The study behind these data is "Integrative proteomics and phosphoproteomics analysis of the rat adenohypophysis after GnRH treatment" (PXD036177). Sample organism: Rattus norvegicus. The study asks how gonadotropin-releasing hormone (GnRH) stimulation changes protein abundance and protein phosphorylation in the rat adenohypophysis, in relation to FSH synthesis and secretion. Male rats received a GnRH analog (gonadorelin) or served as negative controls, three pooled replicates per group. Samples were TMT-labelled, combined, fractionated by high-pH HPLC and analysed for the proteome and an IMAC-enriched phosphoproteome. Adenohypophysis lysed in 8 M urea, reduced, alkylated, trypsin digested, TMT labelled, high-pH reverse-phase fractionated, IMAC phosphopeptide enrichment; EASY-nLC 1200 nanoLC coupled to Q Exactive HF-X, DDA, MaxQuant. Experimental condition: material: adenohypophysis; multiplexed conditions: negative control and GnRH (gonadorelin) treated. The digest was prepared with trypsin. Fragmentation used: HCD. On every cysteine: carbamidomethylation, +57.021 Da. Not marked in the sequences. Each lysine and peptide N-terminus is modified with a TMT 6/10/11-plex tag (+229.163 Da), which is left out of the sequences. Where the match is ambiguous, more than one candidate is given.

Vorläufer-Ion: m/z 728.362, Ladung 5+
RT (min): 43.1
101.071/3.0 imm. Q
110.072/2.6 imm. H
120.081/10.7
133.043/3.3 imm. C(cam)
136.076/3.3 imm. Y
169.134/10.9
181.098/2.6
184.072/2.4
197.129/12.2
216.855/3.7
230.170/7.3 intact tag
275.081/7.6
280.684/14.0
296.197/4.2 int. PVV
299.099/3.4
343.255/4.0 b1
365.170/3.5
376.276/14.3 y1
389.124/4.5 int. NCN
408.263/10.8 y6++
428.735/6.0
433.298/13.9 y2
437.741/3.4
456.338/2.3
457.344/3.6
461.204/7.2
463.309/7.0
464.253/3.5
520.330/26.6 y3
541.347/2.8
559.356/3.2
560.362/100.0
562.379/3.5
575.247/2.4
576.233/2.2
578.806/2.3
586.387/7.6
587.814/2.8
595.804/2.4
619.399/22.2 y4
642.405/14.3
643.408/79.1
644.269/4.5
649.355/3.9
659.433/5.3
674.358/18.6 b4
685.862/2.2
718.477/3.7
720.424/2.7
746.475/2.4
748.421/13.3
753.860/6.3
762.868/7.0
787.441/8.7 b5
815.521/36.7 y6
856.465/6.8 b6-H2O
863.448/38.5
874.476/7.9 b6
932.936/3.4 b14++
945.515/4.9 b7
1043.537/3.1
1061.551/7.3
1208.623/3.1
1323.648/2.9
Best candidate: LESDISAQTEYCHTPCTVNCNIPVVSGK - 90%
Explained intensity: 32% | Bond coverage: 11 of 27 | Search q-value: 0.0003 | Source protein: Fibrinogen beta chain (Fgb, P14480) | Protein's organism: Rattus norvegicus
Looks chimeric with: AFNSVDPTFDNSVPSK (3+), giving 463.309 y2, 560.362 y3, 649.355 b4, 659.433 y4, 748.421 b5, 863.448 b6, 1061.551 b8, 1208.623 b9, 1323.648 b10